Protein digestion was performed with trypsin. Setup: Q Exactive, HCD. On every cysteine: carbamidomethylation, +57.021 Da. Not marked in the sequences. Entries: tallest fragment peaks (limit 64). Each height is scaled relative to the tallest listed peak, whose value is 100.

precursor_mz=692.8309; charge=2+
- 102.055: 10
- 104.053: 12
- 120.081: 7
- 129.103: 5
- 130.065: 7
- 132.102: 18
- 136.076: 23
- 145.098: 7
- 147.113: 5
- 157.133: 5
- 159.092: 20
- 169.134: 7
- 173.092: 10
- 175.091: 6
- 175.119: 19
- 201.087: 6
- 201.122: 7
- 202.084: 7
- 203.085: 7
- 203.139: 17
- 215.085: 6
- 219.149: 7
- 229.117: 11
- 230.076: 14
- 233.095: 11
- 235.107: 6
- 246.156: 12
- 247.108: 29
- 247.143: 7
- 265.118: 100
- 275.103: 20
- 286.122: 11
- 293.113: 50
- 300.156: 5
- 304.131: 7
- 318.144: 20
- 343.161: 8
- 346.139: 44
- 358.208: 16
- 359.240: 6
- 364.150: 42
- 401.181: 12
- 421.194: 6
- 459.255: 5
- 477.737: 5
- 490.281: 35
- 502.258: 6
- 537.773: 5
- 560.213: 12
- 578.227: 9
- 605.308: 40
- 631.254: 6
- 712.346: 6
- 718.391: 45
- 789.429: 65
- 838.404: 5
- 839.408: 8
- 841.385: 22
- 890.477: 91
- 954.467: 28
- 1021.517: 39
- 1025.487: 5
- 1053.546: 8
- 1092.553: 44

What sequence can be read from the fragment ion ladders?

Converting the precursor at m/z 692.8309 (2+) to neutral mass gives 1383.647 Da.

With water plus a proton (19.018) as the starting point, the y ladder from the C-terminus reads:
y1 175.119: +156.101 = R
y2 246.156: +71.037 = A
y3 359.240: +113.084 = L/I
y4 490.281: +131.041 = M
y5 605.308: +115.027 = D
y6 718.391: +113.083 = L/I
y7 789.429: +71.038 = A
y8 890.477: +101.048 = T
y9 1021.517: +131.040 = M
y10 1092.553: +71.036 = A
From the final y ion to the full peptide (MH+): 292.10 = a gap (could be E + Y, in either order)

b ions read from the N-terminal end; the starting point is a proton (1.007):
b2 293.113: +292.106 = a gap (could be E + Y, in either order)
b3 364.150: +71.037 = A

These singly charged ions give only part of the sequence: [gap 292.106]AMTALDMLAR. Leu and Ile weigh the same, so both are written L.

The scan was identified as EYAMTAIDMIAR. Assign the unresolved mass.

The gap of 292.106 is EY, calculated 292.106.
The whole peptide comes to 1383.653 Da, against 1383.647 measured.

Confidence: firm
Fragment matches: 175.119 = y1; 246.156 = y2; 359.240 = y3; 490.281 = y4; 605.308 = y5; 718.391 = y6; 789.429 = y7; 890.477 = y8; 1021.517 = y9; 1092.553 = y10; 293.113 = b2; 364.150 = b3; 502.258 = y9-H2O++; 537.773 = y10-H2O++; 275.103 = b2-H2O; 346.139 = b3-H2O; 578.227 = b5-H2O; 102.055 = a1; 265.118 = a2; 145.098 = internal TA-CO; 173.092 = internal TA; 175.091 = internal AM-CO; 201.122 = internal ID-CO; 203.085 = internal AM; 215.085 = internal MT-H2O; 229.117 = internal ID; 233.095 = internal MT; 235.107 = internal YA; 286.122 = internal AMT-H2O; 300.156 = internal AID; 304.131 = internal AMT; 104.053 = Imm-M; 136.076 = Imm-Y